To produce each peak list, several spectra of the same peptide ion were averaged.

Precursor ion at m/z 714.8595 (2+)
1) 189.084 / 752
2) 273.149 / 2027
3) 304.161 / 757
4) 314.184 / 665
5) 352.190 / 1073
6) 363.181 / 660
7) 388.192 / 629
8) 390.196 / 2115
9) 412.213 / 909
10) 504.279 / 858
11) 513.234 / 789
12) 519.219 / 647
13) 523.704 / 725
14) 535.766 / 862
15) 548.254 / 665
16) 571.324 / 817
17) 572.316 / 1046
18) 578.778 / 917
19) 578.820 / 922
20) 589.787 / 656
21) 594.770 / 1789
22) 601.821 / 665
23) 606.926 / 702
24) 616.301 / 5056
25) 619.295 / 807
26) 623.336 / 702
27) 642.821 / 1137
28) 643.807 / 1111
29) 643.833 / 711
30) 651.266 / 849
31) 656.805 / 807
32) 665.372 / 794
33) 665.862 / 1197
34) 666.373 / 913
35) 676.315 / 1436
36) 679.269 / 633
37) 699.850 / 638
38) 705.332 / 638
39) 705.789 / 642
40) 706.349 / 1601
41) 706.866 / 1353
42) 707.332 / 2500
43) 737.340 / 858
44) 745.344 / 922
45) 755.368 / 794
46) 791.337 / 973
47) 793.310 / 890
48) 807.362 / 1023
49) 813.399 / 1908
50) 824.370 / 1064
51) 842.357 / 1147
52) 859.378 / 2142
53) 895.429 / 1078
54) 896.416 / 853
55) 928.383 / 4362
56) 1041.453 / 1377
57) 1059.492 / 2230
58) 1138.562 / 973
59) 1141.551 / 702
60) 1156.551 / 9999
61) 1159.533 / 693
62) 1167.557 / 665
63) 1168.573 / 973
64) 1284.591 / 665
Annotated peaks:
| m/z | ion |
|---|---|
| 616.301 | y5 |
| 745.344 | y6 |
| 859.378 | y7 |
| 1059.492 | y9 |
| 1156.551 | y10 |
| 578.778 | y10++ |
| 642.821 | y11++ |
| 273.149 | b3 |
| 813.399 | b8 |
| 1167.557 | b11 |
| 842.357 | y7-NH3 |
| 352.190 | b4-H2O |
| 706.349 | precursor-NH3++ |
| 412.213 | int. PSLN |
Peptide call: SGKPSLNEPWADK [99%]
Modified residues: none; Monoisotopic mass: 1427.7045 Da; Share of listed intensity explained: 39%; Bond coverage: 7 of 12

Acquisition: Sampled organism(s): Zea mays. Acquired with CID fragmentation.